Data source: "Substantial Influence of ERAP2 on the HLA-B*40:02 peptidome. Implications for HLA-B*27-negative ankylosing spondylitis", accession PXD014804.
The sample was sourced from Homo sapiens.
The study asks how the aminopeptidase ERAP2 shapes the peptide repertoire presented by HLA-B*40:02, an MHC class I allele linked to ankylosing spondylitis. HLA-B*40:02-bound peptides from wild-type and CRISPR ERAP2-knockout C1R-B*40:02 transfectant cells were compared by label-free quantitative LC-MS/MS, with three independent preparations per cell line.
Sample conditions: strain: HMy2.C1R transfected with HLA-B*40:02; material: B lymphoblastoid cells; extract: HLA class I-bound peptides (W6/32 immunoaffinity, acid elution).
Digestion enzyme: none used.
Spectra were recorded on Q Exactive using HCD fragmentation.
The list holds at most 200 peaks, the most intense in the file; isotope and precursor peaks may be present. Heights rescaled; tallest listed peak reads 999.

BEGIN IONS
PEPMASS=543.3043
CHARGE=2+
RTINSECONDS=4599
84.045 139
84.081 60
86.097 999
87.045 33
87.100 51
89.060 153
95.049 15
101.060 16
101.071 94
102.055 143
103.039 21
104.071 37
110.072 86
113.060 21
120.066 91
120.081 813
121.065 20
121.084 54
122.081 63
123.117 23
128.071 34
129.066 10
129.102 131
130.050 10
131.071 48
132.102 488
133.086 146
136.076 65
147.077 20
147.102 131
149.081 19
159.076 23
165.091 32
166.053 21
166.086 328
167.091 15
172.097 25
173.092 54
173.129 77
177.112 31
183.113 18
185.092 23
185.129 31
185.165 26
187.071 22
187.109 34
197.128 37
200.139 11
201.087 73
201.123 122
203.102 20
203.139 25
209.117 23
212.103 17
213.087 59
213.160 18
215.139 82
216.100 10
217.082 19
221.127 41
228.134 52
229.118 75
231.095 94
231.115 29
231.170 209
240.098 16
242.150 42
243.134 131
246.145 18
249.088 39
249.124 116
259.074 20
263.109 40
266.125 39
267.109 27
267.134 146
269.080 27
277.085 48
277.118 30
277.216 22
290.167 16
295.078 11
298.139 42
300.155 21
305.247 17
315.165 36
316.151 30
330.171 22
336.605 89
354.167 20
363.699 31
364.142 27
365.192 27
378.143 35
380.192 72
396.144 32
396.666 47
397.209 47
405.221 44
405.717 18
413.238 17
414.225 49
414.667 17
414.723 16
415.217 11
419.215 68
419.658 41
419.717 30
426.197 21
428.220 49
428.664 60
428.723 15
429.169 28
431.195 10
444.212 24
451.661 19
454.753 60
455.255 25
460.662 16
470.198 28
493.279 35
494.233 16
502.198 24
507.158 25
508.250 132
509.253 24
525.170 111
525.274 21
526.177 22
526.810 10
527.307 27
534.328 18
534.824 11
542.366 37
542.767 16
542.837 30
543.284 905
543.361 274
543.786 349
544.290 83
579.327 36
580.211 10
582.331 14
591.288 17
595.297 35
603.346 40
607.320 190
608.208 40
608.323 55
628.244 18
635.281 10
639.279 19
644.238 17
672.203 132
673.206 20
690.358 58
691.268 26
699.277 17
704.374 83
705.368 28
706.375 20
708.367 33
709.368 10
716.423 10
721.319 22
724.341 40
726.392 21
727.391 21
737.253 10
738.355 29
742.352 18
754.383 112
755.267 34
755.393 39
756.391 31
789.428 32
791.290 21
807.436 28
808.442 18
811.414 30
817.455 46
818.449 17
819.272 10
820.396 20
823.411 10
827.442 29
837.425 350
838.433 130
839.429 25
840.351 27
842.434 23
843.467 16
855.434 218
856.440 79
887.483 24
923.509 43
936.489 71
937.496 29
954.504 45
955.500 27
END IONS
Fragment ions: 132.10 y1 +L | 231.17 y2 +V | 843.47 y7 | 243.13 b2 +LE | 380.19 b3 +H | 508.25 b4 +Q | 607.32 b5 +V | 754.38 b6 +F | 855.43 b7 +T | 428.22 b7^2+ | 954.50 b8 +V | 213.16 y2-H2O | 413.24 y7-H2O^2+ | 837.43 b7-H2O | 419.22 b7-H2O^2+ | 936.49 b8-H2O | 215.14 a2 | 579.33 a5 | 726.39 a6 | 827.44 a7 | 173.13 internal-TV-CO | 183.11 internal-TV-H2O | 200.14 internal-QV-CO | 201.12 internal-TV | 221.13 internal-FT-CO | 228.13 internal-QV | 231.12 internal-FT-H2O | 249.12 internal-FT | 266.13 internal-HQ | 267.11 internal-EH | 365.19 internal-HQV | 494.23 internal-EHQV | 84.05 E-H2O immonium | 86.10 L/I immonium | 101.07 Q immonium | 102.06 E immonium | 110.07 H immonium | 120.08 F immonium | 87.10 L/I immonium isotope | 121.08 F immonium isotope | 419.72 b7-H2O^2+ isotope | 428.72 b7^2+ isotope | 509.25 b4 isotope | 608.32 b5 isotope | 755.39 b6 isotope | 756.39 b6 2nd isotope | 838.43 b7-H2O isotope | 839.43 b7-H2O 2nd isotope | 856.44 b7 isotope | 937.50 b8-H2O isotope | 955.50 b8 isotope
Best candidate: LEHQVFTVL
Chance of being right: 99%
PTMs: none
Chemical formula: C51H80N12O14
Calculated monoisotopic mass: 1084.5917 Da
Source protein: Polyribonucleotide 5'-hydroxyl-kinase Clp1 (CLP1, Q92989)
Location: 394-402
Taxon: Homo sapiens
Neutral mass: 1084.594 Da